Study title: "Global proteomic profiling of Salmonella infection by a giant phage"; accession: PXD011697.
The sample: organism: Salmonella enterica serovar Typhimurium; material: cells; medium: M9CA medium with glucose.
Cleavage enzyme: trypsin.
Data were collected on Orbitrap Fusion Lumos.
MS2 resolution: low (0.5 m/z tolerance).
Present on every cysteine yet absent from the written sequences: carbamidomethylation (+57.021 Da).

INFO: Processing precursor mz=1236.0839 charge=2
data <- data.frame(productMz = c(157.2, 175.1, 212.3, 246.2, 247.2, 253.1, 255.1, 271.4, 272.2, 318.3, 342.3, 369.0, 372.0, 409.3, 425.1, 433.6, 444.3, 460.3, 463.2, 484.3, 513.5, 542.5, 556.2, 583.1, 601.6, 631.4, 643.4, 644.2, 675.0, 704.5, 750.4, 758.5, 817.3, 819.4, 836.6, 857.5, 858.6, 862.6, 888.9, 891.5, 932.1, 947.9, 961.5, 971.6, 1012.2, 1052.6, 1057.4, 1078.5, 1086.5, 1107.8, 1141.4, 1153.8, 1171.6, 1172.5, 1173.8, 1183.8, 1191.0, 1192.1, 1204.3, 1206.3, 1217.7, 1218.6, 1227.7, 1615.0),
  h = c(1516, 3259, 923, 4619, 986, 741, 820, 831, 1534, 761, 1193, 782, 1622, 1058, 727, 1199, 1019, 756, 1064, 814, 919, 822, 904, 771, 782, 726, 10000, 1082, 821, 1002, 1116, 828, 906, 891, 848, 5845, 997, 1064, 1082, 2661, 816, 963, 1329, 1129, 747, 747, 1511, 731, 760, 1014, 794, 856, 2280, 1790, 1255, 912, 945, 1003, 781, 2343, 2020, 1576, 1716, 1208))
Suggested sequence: FVIACGSRPYHPNDVDFSHPR - confident
PTMs: only the fixed ones
Theoretical neutral mass: 2470.1600 Da
Error: -2.8 ppm
Intensity explained: 41%
Bond coverage: 10 of 20
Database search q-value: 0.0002
Precursor neutral mass: 2470.153 Da
Order not shown by the fragments: F1-V2, I3-R8, P9-P12, F17-S18
Ion assignments: {"175.1": "y1", "272.2": "y2", "409.3": "y3", "643.4": "y5", "758.5": "y6", "857.5": "y7", "1086.5": "y9", "247.2": "b2", "891.5": "b8", "750.4": "b13++", "157.2": "y1-H2O", "255.1": "y2-NH3", "932.1": "y16-H2O++", "1012.2": "y17-H2O++", "1153.8": "y20-H2O++", "342.3": "b3-H2O", "631.4": "b6-NH3", "971.6": "b9-NH3", "858.6": "y7 13C"}